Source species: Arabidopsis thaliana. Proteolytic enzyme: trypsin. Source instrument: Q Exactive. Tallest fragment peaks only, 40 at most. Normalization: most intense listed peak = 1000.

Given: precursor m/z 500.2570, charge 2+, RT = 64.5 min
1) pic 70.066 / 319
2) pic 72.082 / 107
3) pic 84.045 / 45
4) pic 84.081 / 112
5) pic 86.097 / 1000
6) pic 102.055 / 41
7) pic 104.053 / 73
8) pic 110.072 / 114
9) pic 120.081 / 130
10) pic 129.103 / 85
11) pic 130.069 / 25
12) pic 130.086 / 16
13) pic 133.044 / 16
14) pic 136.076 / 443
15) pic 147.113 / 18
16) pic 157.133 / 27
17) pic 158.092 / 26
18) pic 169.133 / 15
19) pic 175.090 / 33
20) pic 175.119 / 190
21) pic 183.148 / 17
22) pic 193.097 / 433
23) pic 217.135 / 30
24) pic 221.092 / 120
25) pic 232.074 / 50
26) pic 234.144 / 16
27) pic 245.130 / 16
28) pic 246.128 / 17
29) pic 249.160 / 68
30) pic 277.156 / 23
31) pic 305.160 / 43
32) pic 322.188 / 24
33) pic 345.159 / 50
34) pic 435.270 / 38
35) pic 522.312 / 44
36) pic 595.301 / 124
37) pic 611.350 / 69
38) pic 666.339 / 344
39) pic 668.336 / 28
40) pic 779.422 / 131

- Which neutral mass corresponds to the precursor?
  Take the m/z, subtract 1.00728, multiply what remains by 2, and you get 998.499 Da.

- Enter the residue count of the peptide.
  The peptide is 8 residues long.

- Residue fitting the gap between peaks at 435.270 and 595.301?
  The gap is 160.031, which matches cysteine (C) with carbamidomethylation, residue mass 160.031.

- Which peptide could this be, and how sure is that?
  GYIAC[+57.0215]LFR, 99%

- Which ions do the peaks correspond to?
  86.097 = immonium L/I | 120.081 = immonium F | 133.044 = immonium C(cam) | 136.076 = immonium Y | 158.092 = y1-17 | 175.119 = y1 | 193.097 = a2 | 221.092 = b2 | 232.074 = internal AC[+57.0215] | 249.160 = internal YI-28 | 277.156 = internal YI | 305.160 = y2-17 | 322.188 = y2 | 345.159 = internal IAC[+57.0215] | 435.270 = y3 | 595.301 = y4 | 666.339 = y5 | 779.422 = y6